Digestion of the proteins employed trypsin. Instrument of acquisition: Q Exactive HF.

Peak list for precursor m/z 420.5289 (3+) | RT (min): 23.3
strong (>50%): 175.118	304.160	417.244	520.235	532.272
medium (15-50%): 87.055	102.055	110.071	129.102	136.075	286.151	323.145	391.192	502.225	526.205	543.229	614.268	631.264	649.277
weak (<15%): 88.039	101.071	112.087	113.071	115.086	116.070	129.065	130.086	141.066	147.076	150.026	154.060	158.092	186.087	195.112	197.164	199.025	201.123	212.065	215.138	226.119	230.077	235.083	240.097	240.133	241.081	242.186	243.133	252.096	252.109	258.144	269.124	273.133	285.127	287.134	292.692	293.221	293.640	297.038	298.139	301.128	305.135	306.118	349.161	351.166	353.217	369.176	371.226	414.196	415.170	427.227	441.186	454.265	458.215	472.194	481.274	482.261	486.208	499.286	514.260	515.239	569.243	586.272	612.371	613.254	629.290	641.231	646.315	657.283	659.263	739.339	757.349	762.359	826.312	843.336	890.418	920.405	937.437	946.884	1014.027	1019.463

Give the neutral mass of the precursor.
Neutral mass = 3 × (m/z − 1.00728) = 1258.565 Da.

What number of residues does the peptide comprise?
Number of residues: 11.

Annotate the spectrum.
175.118 (y1 +R), 304.160 (y2 +E), 417.244 (y3 +I), 532.272 (y4 +D), 646.315 (y5 +N), 937.437 (y8 +YGA), 186.087 (b2 +AN), 323.145 (b3 +H), 486.208 (b4 +Y), 543.229 (b5 +G), 614.268 (b6 +A), 843.336 (b8 +ND), 286.151 (y2-H2O), 287.134 (y2-NH3), 514.260 (y4-H2O), 629.290 (y5-NH3), 757.349 (y7-NH3), 920.405 (y8-NH3), 305.135 (b3-H2O), 306.118 (b3-NH3), 526.205 (b5-NH3), 826.312 (b8-NH3), 158.092 (a2), 458.215 (a4), 515.239 (a5), 586.272 (a6), 101.071 (int GA-CO), 129.065 (int GA), 215.138 (int IE-CO), 230.077 (int ND), 243.133 (int IE), 252.109 (int NH), 273.133 (int HY-CO), 301.128 (int HY), 414.196 (int ANDI), 415.170 (int NHY), 472.194 (int NHYG), 87.055 (imm. N), 88.039 (imm. D), 102.055 (imm. E), 110.071 (imm. H), 112.087 (imm. R-NH3), 136.075 (imm. Y)

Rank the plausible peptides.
{"ANHYGANDIER": "almost certain"}
Likely co-fragmented peptide: LKEQLEESER [z=3] - 242.186 (b2), 371.226 (b3), 391.192 (y3), 499.286 (b4), 520.235 (y4), 612.371 (b5), 649.277 (y5), 762.359 (y6), 890.418 (y7), 1019.463 (y8)